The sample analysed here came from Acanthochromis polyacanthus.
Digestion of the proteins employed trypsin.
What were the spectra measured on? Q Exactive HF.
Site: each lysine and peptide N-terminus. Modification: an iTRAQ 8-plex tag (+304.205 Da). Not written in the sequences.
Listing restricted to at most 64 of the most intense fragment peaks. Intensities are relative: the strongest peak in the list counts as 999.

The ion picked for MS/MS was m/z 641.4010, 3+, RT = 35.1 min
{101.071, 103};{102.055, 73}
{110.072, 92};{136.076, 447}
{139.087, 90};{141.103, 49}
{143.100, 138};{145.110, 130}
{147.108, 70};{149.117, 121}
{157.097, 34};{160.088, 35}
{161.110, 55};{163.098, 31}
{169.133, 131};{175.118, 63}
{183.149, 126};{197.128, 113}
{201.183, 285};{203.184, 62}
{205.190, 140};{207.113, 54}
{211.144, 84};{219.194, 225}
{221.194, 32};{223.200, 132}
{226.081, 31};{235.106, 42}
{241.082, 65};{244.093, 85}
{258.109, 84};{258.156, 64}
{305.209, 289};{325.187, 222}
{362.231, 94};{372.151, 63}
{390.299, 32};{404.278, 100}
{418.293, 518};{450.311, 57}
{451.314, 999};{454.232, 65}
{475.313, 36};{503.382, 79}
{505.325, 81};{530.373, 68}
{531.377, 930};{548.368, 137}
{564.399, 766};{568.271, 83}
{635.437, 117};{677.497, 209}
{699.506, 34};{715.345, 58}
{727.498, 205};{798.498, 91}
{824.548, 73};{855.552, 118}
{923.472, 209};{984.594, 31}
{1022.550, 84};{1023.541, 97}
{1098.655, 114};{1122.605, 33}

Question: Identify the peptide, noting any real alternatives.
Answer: LLPVQENFLLK
Probability: 0.99
Other contenders: none

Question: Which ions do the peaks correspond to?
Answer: 101.071 [Imm-Q]; 102.055 [Imm-E]; 169.133 [internal PV-CO]; 183.149 [internal LP-CO]; 197.128 [internal PV]; 211.144 [internal LP]; 226.081 [internal EN-H2O]; 244.093 [internal EN]; 258.109 [internal QE]; 305.209 [cleaved tag]; 325.187 [internal PVQ]; 372.151 [internal QEN]; 390.299 [a1]; 418.293 [b1]; 451.314 [y1]; 503.382 [a2]; 531.377 [b2]; 564.399 [y2]; 568.271 [internal PVQEN]; 699.506 [a4]; 727.498 [b4]; 824.548 [y4]; 855.552 [b5]; 984.594 [b6]